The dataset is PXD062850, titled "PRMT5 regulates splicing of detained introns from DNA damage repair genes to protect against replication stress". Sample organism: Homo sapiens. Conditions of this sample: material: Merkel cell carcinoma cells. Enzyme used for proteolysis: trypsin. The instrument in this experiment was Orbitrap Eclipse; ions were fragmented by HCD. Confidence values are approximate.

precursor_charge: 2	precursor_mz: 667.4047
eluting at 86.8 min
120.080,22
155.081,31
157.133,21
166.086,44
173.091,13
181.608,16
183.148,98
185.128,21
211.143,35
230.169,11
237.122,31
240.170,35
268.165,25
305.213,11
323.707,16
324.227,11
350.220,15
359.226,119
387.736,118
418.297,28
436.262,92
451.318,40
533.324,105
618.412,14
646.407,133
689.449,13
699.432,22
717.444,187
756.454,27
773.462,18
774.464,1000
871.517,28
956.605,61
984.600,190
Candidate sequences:
1) (tmtpro)-LDLAGPLLAF | near certain, 99%
PTMs: a TMTpro tag on the N-terminus | Molecular formula: C58[13C]7H105N11[15N]2O16 | Precursor error: -2.2 ppm | Organism: Homo sapiens
Peak identities: imm F 120.080, int(GP) 155.081, int(LA-28) 157.133, y1 166.086, int(PL-28) 183.148, int(LA) 185.128, int(PL) 211.143, y2 237.122, int(GPL) 268.165, whole tag 305.213, int(PLL) 324.227, b1 418.297, b2 533.324, a3 618.412, b3 646.407, a4 689.449, b4-18 699.432, b4 717.444, b5-18 756.454, b5 774.464, b6 871.517, a7 956.605, b7 984.600